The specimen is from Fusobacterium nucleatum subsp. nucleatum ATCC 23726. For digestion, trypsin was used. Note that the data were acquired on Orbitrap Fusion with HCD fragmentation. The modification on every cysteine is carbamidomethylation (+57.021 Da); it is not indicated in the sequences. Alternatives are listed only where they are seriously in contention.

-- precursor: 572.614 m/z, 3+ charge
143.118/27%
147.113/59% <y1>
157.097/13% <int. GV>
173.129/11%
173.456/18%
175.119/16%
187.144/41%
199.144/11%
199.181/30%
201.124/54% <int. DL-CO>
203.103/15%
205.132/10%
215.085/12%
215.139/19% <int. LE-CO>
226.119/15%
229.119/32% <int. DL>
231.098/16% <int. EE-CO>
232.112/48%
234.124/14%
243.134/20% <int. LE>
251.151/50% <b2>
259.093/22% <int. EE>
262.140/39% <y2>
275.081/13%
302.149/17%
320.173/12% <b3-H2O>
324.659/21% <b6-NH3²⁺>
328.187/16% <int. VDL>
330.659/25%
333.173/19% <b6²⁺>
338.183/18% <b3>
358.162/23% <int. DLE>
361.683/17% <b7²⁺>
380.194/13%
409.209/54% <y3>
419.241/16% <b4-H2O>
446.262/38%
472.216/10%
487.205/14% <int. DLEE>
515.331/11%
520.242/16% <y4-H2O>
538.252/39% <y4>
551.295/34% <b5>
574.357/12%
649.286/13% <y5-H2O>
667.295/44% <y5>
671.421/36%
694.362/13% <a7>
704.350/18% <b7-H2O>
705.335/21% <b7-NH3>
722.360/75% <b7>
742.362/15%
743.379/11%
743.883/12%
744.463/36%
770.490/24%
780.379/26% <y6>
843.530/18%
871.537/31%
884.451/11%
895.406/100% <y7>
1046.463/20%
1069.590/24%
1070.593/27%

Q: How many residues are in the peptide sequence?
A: A total of 15 residues.

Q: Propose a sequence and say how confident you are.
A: LHSVNNGVDLEEFDK (confidence 0.99)

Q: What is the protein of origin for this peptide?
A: Glycosyltransferase, group 1 family protein (HMPREF0397_1952, D5RFG7), residues 194 to 208.

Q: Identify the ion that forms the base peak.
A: m/z 895.406 represents y7, namely the last 7 residues (DLEEFDK), charge 1+.